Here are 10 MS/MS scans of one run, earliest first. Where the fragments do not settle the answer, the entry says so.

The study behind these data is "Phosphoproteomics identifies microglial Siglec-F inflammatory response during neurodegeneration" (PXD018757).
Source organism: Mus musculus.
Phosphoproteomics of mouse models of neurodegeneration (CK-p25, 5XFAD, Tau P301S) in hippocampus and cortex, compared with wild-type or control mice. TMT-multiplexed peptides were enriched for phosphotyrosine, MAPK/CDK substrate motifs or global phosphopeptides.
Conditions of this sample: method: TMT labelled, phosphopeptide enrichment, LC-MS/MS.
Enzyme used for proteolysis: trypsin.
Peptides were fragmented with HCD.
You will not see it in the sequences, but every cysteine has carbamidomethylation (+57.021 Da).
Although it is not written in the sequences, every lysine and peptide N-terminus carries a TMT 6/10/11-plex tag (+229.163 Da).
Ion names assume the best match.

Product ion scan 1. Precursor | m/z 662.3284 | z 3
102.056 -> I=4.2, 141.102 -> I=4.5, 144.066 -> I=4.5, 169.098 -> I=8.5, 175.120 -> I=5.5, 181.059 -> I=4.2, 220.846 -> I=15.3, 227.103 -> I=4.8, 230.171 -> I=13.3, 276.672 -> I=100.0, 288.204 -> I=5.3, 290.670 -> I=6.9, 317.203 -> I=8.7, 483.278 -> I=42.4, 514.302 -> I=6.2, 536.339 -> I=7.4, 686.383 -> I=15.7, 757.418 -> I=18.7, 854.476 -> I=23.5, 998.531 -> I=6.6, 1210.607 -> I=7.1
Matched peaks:
175.120 → y(1) +R
288.204 → y(2) +I
514.302 → y(4) +PE
686.383 → y(6) +AT
757.418 → y(7) +A
854.476 → y(8) +P
998.531 → y(10) +GS
1210.607 → y(12) +PD
317.203 → b(1) +S
483.278 → b(3)-H3PO4
141.102 → internal-PA-CO
169.098 → internal-PA
227.103 → internal-PE
102.056 → Imm-E
230.171 → intact tag
Best match: SPS[Phospho]PPPDGSPAATPEIR
Conf.: 95%
Could also be: none found
Formula: C80[13C]4H135N21[15N]O31P
Share of listed intensity explained: 56%

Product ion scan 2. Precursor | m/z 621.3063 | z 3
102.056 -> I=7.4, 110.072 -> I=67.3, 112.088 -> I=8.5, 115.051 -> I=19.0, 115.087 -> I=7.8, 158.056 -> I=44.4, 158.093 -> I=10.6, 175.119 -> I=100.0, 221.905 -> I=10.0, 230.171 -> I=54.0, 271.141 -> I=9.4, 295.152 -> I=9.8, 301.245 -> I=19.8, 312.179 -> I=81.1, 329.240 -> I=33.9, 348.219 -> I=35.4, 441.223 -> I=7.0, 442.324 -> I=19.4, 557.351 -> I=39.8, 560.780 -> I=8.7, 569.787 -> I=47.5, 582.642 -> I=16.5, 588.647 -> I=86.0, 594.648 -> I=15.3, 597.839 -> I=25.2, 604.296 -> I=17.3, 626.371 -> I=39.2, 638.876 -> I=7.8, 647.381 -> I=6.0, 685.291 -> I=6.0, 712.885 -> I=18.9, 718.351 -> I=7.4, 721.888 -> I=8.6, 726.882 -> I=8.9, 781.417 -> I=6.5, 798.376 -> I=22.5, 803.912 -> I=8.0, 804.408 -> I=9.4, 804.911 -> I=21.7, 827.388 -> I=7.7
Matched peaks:
175.119 → y(1) +R
312.179 → y(2) +H
441.223 → y(3) +E
685.291 → y(5) +DE
798.376 → y(6) +L
569.787 → y(9)^2+ +PSR
329.240 → b(1) +V
442.324 → b(2) +L
557.351 → b(3) +D
158.093 → y(1)-NH3
295.152 → y(2)-NH3
560.780 → y(9)-H2O^2+
604.296 → y(10)-H3PO4^2+
718.351 → y(12)-H3PO4^2+
626.371 → b(4)-H3PO4
597.839 → b(9)-H3PO4^2+
726.882 → b(11)-H3PO4^2+
301.245 → a(1)
588.647 → precursor-H3PO4^3+
102.056 → Imm-E
110.072 → Imm-H
112.088 → Imm-R-NH3
230.171 → intact tag
Best match: VLDS[Phospho]PSRLDEEHR
Conf.: 98%
Could also be: none found
Formula: C72[13C]4H126N22[15N]O29P
Share of listed intensity explained: 74%

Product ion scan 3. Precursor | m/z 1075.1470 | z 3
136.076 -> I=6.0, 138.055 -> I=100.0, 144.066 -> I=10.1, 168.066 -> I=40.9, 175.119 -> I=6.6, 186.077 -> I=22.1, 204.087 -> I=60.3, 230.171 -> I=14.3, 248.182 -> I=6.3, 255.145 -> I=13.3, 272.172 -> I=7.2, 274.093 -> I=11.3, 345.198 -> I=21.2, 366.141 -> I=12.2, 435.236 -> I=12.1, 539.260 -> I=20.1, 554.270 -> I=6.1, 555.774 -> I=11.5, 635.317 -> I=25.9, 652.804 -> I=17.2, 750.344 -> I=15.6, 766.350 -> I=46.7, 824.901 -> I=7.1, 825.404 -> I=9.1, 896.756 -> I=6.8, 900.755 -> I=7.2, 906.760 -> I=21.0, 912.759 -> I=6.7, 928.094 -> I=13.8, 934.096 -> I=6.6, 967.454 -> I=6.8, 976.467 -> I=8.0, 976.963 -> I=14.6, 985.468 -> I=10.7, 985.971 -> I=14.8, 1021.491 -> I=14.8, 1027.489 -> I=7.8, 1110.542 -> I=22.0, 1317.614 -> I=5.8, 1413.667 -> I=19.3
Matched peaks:
175.119 → y(1) +R
272.172 → y(2) +P
435.236 → y(3) +Y
635.317 → y(5) +AE
750.344 → y(6) +D
345.198 → b(1) +D
1110.542 → b(9)
555.774 → b(9)^2+
255.145 → y(2)-NH3
1413.667 → y(13)-CH4SO
824.901 → b(14)-H3PO4^2+
554.270 → internal-PGGRGE
136.076 → Imm-Y
230.171 → intact tag
825.404 → b(14)-H3PO4^2+ isotope
Best match: DPGGRGEPDPERSS[Phospho]PPM[Oxidation]LSADDAEYPR
Conf.: 55%
Could also be: DPGGRGEPDPERS[Phospho]SPPM[Oxidation]LSADDAEYPR, probability 30%

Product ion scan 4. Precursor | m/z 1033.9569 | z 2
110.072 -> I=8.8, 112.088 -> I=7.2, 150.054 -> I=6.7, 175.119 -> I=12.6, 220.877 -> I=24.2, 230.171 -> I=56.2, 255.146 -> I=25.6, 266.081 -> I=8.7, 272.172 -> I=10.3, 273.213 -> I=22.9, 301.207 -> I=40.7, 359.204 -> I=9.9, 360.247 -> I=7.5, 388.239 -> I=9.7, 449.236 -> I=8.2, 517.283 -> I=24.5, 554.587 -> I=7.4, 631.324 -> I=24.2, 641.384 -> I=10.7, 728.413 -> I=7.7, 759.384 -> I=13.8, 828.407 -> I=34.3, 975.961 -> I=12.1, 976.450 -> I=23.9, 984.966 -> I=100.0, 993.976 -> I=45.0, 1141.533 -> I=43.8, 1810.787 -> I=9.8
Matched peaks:
175.119 → y(1) +R
272.172 → y(2) +P
359.204 → y(3) +S
1141.533 → y(10)
301.207 → b(1) +A
388.239 → b(2) +S
517.283 → b(3) +E
631.324 → b(4) +N
759.384 → b(5) +Q
255.146 → y(2)-NH3
828.407 → b(6)-H3PO4
273.213 → a(1)
360.247 → a(2)
984.966 → precursor-H3PO4^2+
112.088 → Imm-R-NH3
230.171 → intact tag
Best match: ASENQS[Phospho]PSSSNYFSPR
Conf.: 98%
Could also be: none found
Formula: C81[13C]4H129N23[15N]O34P
Share of listed intensity explained: 72%

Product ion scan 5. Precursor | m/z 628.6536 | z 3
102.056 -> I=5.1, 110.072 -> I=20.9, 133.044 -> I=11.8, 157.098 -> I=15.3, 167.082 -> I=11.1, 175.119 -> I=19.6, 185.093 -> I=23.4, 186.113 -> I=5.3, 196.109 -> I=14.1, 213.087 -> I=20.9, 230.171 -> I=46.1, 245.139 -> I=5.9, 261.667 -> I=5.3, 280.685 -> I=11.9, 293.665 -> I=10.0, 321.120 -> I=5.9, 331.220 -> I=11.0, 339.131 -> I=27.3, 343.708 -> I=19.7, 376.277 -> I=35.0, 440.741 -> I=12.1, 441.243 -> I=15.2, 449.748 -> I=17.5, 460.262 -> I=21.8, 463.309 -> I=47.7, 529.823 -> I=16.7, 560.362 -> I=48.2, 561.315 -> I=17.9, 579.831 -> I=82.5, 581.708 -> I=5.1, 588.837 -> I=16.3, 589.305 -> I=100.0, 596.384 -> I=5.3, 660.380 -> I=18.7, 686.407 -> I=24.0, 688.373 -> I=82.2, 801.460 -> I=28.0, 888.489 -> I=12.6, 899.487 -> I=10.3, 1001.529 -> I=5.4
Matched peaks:
376.277 → y(1) +K
463.309 → y(2) +S
560.362 → y(3) +P
280.685 → y(3)^2+
331.220 → b(1) +T
460.262 → b(2) +E
589.305 → b(3) +E
688.373 → b(4) +V
801.460 → b(5) +L
888.489 → b(6) +S
686.407 → y(5)-H3PO4
343.708 → y(5)-H3PO4^2+
449.748 → y(7)-H3PO4^2+
561.315 → a(3)
660.380 → a(4)
157.098 → internal-SP-CO
167.082 → internal-SP-H2O
185.093 → internal-SP
213.087 → internal-PD
102.056 → Imm-E
230.171 → intact tag
Best match: TEEVLSPDGS[Phospho]PSK
Conf.: 99%
Could also be: none found
Formula: C72[13C]8H133N16[15N]2O31P
Share of listed intensity explained: 68%

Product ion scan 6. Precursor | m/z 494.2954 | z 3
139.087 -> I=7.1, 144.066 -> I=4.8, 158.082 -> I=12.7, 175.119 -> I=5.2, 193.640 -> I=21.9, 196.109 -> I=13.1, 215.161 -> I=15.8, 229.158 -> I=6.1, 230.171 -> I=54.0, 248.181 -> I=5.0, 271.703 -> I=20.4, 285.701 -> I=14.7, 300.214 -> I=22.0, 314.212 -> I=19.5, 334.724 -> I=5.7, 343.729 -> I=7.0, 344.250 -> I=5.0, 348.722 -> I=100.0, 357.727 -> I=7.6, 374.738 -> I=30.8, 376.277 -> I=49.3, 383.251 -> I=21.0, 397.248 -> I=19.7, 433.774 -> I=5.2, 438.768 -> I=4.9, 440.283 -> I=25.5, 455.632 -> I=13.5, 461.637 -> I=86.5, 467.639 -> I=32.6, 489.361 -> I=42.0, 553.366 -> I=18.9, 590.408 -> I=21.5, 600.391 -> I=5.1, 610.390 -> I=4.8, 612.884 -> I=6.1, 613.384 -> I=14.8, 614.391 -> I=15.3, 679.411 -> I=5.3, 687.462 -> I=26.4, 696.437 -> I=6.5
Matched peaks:
376.277 → y(1) +K
489.361 → y(2) +L
590.408 → y(3) +T
687.462 → y(4) +P
193.640 → b(1)^2+ +R
229.158 → b(2)^2+ +A
285.701 → b(3)^2+ +L
314.212 → b(4)^2+ +G
440.283 → b(2)-NH3
553.366 → b(3)-NH3
610.390 → b(4)-NH3
696.437 → b(5)-H3PO4
348.722 → b(5)-H3PO4^2+
397.248 → b(6)-H3PO4^2+
461.637 → precursor-H3PO4^3+
230.171 → intact tag
Best match: RALGS[Phospho]PTLK
Conf.: 99%
Could also be: none found
Formula: C57[13C]8H116N15[15N]2O19P
Share of listed intensity explained: 64%

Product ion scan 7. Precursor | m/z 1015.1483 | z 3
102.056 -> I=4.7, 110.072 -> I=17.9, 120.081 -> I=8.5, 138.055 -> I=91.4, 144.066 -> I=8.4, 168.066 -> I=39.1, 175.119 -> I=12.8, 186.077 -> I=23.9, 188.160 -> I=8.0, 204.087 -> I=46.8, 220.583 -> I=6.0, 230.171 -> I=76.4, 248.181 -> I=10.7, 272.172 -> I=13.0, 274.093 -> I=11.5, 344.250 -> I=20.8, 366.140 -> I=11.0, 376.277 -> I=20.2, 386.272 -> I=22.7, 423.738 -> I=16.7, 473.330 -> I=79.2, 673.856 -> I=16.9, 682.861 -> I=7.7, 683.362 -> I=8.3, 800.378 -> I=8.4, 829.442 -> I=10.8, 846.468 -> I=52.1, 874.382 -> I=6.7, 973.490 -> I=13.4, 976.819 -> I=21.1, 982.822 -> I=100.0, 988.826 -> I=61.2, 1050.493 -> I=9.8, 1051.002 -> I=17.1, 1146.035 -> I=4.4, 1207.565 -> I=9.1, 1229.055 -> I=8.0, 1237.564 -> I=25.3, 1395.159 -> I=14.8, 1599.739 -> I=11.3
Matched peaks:
376.277 → y(1) +K
473.330 → y(2) +P
386.272 → b(1) +R
846.468 → b(5)
423.738 → b(5)^2+
1599.739 → b(12)
800.378 → b(12)^2+
673.856 → y(10)-H3PO4^2+
1050.493 → y(17)-H3PO4^2+
829.442 → b(5)-NH3
102.056 → Imm-E
120.081 → Imm-F
230.171 → intact tag
1051.002 → y(17)-H3PO4^2+ isotope
Best match: RFPTDYASTSEDEFGSNRNS[Phospho]PK
Conf.: 45%
Could also be: RFPTDYASTSEDEFGS[Phospho]NRNSPK, probability 10%

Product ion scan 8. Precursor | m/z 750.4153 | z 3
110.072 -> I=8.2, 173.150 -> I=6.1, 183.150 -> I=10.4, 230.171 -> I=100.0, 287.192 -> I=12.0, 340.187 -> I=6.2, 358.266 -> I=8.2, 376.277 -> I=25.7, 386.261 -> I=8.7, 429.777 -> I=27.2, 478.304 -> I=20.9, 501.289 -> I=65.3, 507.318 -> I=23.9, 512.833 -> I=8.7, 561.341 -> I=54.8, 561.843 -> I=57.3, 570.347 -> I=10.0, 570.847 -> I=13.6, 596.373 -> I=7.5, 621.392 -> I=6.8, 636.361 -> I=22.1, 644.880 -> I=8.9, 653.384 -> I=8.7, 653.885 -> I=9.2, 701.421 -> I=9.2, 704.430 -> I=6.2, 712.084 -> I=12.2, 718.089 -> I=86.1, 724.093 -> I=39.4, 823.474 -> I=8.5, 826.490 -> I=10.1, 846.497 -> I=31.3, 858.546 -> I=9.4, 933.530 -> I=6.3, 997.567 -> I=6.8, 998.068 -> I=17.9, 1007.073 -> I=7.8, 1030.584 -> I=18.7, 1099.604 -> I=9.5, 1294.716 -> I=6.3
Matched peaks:
376.277 → y(1) +K
507.318 → y(2) +M
636.361 → y(3) +E
846.497 → y(5) +PI
933.530 → y(6) +S
1030.584 → y(7) +P
287.192 → b(1) +G
386.261 → b(2) +V
501.289 → b(3) +D
858.546 → b(4) +K
429.777 → b(4)^2+
478.304 → b(5)^2+ +P
1099.604 → y(8)-H3PO4
561.341 → b(7)-H3PO4^2+
653.384 → b(9)-H3PO4^2+
358.266 → a(2)
340.187 → internal-PIE
570.347 → internal-DKP
230.171 → intact tag
561.843 → b(7)-H3PO4^2+ isotope
653.885 → b(9)-H3PO4^2+ isotope
Best match: GVDKPPS[Phospho]PSPIEMK
Conf.: 99%
Could also be: none found
Formula: C89[13C]12H169N19[15N]3O30PS
Share of listed intensity explained: 66%

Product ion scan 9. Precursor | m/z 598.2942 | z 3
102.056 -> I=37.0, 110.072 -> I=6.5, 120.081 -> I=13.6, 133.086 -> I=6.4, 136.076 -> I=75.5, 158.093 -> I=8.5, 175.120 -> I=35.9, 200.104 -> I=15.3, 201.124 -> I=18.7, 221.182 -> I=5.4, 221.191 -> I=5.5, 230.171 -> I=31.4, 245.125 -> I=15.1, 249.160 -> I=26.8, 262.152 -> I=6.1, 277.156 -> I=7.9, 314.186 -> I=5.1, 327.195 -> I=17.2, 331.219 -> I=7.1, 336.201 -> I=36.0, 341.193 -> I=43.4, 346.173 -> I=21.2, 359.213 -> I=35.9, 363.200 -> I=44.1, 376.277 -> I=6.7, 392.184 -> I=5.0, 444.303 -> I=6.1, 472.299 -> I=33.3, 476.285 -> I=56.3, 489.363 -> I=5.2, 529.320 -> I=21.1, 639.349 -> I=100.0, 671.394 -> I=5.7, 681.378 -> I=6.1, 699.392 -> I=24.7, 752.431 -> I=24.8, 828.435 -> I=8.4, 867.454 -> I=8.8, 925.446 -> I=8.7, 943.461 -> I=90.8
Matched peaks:
175.120 → y(1) +R
262.152 → y(2) +S
363.200 → y(3) +T
476.285 → y(4) +I
639.349 → y(5) +Y
752.431 → y(6) +I
867.454 → y(7) +D
359.213 → b(1) +E
472.299 → b(2) +L
529.320 → b(3) +G
158.093 → y(1)-NH3
245.125 → y(2)-NH3
346.173 → y(3)-NH3
699.392 → b(5)-H3PO4
828.435 → b(6)-H3PO4
943.461 → b(7)-H3PO4
331.219 → a(1)
444.303 → a(2)
249.160 → internal-IY-CO
277.156 → internal-IY
392.184 → internal-DIY
102.056 → Imm-E
136.076 → Imm-Y
230.171 → intact tag
Best match: ELGS[Phospho]TEDIYITSR
Conf.: 60%
Could also be: ELGST[Phospho]EDIYITSR, probability 40%

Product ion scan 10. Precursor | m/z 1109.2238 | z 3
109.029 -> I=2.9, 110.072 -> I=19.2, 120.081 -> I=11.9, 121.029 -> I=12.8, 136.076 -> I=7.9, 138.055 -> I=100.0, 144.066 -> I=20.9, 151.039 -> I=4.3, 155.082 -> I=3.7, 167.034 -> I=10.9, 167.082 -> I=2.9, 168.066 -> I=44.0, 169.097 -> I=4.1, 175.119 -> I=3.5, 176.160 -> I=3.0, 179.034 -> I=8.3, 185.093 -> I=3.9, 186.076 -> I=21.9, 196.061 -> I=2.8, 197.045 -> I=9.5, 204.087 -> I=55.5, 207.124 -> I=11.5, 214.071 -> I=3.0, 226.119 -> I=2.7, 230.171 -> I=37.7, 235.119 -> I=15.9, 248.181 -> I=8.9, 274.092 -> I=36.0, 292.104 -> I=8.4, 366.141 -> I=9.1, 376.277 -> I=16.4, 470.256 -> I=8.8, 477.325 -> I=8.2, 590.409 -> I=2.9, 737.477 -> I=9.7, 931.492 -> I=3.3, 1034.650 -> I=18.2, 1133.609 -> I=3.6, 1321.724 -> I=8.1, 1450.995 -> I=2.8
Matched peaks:
376.277 → y(1) +K
477.325 → y(2) +T
590.409 → y(3) +I
737.477 → y(4) +F
1034.650 → y(7) +PSI
1321.724 → y(10) +GDD
1133.609 → b(10)
470.256 → b(3)-H2O
931.492 → b(8)-H2O
110.072 → Imm-H
120.081 → Imm-F
230.171 → intact tag
Best match: GNSGLGFSIAGGT[Phospho]DNPHIGDDPSIFITK
Conf.: 35%
Could also be: GNSGLGFS[Phospho]IAGGTDNPHIGDDPSIFITK, probability 30%; GNS[Phospho]GLGFSIAGGTDNPHIGDDPSIFITK, probability 25%